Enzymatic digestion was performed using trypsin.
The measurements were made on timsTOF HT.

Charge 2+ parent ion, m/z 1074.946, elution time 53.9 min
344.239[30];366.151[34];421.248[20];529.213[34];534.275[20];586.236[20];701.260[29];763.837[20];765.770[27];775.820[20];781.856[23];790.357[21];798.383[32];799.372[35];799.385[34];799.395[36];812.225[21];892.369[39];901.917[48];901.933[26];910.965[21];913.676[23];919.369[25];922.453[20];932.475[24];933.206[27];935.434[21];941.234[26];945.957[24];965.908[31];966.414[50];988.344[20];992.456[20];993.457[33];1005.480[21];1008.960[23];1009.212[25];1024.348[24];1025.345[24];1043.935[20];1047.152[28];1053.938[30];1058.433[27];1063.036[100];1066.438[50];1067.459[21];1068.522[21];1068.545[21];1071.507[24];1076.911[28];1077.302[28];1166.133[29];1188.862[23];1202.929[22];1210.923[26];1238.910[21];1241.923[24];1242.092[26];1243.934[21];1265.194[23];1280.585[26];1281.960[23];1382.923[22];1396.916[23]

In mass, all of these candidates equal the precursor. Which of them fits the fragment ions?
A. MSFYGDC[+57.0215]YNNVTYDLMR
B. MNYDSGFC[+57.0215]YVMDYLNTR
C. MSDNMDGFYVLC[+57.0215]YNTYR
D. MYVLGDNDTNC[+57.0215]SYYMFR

Option A: MSFYGDC[+57.0215]YNNVTYDLMR. Matched b and y ions: 9 for A, 0 for B, 1 for C and 0 for D.

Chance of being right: 0.99
Matched peaks: 366.151 = b3, 529.213 = b4, 534.275 = y4, 586.236 = b5, 701.260 = b6, 798.383 = y6, 892.369 = y14 2+, 965.908 = y15 2+, 966.414 = y15 2+ isotope, 1024.348 = b8, 1025.345 = b8 isotope, 1066.438 = prec-NH3 2+